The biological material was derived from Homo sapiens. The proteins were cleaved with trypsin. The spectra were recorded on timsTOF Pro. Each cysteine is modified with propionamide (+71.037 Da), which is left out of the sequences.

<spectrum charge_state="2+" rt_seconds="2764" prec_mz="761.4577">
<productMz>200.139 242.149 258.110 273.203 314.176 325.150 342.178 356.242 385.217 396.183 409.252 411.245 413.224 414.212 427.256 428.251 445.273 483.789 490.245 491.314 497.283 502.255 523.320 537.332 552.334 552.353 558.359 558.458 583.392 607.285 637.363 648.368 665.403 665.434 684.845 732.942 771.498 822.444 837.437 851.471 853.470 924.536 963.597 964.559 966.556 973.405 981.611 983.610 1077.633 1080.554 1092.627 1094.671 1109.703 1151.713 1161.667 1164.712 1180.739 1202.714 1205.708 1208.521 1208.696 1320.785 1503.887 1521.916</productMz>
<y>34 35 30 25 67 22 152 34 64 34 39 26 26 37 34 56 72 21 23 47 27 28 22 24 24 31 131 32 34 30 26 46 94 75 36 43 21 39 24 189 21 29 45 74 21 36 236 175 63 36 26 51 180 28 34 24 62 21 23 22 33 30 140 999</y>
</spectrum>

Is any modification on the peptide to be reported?
No, none to report.

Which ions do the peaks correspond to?
325.15 -> b_4-17, 342.18 -> b_4, 396.18 -> b_5-17, 428.25 -> y_4-17, 445.27 -> y_4, 491.31 -> y_9^2, 558.36 -> y_5, 732.94 -> y_14^2, 851.47 -> b_9, 964.56 -> b_10, 981.61 -> y_9, 1077.63 -> b_11, 1109.70 -> y_10, 1180.74 -> y_11, 1205.71 -> b_12, 1521.92 -> parent

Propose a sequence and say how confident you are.
GGQVAKPNVILQIGK
Conf.: confident

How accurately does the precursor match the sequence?
The deviation from the calculated m/z of 761.4592 is -2.0 ppm.

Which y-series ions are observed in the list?
y4, y5, y9, y10, y11 and y14.